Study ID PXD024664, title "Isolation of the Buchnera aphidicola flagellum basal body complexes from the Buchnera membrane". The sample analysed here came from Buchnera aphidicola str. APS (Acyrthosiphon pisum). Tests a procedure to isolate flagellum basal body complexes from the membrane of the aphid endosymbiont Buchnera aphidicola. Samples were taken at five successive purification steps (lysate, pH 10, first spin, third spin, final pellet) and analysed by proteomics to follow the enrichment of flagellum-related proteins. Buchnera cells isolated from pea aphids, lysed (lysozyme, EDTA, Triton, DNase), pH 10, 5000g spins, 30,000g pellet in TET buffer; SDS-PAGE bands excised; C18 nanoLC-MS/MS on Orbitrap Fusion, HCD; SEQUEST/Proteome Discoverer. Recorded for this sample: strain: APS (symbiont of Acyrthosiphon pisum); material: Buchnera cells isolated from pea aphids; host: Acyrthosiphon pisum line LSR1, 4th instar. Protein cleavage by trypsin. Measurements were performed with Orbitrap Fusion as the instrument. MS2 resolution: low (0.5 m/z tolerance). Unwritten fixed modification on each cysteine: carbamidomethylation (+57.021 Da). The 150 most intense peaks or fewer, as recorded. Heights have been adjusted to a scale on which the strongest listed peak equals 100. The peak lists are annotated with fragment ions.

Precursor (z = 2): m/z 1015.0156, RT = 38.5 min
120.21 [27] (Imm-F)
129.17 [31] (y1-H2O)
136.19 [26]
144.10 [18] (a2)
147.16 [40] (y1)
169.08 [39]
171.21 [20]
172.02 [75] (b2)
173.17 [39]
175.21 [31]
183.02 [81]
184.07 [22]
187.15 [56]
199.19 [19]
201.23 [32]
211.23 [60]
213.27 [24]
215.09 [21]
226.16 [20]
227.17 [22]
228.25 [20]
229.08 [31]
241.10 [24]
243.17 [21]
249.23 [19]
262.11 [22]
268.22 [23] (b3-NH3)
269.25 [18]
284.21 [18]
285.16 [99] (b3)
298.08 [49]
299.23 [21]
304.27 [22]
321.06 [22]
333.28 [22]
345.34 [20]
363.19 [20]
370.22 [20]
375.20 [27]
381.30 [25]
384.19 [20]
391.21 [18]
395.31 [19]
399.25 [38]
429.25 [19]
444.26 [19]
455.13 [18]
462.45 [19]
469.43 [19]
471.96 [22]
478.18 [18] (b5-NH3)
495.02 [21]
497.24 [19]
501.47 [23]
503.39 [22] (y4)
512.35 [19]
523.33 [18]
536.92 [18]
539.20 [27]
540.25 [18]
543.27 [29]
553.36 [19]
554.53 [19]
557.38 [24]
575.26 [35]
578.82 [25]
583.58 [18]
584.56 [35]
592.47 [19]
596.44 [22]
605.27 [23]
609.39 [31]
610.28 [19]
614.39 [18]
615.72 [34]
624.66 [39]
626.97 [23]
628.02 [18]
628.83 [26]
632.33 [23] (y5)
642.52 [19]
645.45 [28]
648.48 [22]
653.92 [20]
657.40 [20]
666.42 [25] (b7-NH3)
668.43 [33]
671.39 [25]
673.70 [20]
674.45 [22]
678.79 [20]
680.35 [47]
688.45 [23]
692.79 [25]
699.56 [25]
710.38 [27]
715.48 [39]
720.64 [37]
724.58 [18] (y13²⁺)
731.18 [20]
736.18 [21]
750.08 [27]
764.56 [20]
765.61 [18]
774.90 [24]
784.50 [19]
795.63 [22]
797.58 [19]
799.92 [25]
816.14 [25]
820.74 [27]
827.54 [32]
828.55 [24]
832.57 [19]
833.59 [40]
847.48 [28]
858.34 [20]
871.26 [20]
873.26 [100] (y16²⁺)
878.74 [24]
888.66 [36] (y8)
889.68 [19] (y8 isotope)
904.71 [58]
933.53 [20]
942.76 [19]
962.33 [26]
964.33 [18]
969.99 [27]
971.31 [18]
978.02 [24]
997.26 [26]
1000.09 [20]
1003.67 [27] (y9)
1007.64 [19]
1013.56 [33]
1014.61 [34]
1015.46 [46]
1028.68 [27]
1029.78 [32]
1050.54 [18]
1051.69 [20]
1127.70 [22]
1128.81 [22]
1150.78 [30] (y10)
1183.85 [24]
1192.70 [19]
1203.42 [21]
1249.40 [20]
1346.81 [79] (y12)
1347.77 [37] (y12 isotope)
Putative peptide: NGIPISTPVFDGAQENEIK, near certain
Monoisotopic mass: 2028.0164 Da; Mass error: +0.1 ppm; Bonds covered: 10 of 18; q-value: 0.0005; From protein: DNA-directed RNA polymerase subunit beta (rpoB, P57146); Location: 1178-1196; Order taken from the database: N1-G2, P4-S6, P8-V9, G12-Q14, N16-I18